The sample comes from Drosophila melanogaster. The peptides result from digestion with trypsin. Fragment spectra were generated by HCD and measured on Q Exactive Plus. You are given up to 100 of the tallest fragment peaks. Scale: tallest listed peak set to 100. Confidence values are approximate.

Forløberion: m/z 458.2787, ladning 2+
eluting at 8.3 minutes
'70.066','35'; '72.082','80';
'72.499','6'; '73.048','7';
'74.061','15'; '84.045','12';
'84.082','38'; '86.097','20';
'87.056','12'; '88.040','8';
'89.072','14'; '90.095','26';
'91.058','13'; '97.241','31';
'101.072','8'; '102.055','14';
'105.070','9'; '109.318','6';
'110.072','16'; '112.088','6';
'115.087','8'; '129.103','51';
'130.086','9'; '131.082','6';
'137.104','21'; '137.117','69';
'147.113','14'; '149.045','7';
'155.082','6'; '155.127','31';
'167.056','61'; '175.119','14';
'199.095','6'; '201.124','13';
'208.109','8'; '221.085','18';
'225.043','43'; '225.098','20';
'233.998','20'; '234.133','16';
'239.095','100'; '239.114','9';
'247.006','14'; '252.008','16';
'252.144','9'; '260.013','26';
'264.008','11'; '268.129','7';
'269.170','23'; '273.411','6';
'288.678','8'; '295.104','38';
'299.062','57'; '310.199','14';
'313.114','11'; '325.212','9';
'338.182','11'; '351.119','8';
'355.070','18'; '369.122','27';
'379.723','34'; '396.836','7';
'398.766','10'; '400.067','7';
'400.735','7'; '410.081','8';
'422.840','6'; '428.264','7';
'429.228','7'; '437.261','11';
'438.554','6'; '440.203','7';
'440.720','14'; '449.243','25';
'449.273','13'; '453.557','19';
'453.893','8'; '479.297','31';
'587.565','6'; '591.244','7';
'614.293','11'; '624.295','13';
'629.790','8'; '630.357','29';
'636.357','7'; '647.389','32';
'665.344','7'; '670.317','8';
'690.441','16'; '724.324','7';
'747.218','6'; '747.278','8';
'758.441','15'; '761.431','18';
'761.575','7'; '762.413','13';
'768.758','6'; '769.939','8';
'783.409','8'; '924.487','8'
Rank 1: LR(+10.01)AQPANK(+8.01)
Conf.: low, 60%
Other candidates: anything else (low, 40%)
Identified fragments: 137.12 is y1-H2O | 70.07 is imm. P | 647.39 is b6 | 479.30 is b4 | 155.13 is y1 | 630.36 is b6-NH3 | 269.17 is y2 | 86.10 is imm. L/I | 761.43 is b7 | 449.27 is precursor-H2O++ | 87.06 is imm. N | 84.05 is imm. Q-NH3 | 437.26 is y4 | 252.14 is y2-NH3 | 101.07 is imm. Q | 288.68 is b5++ | 636.36 is y6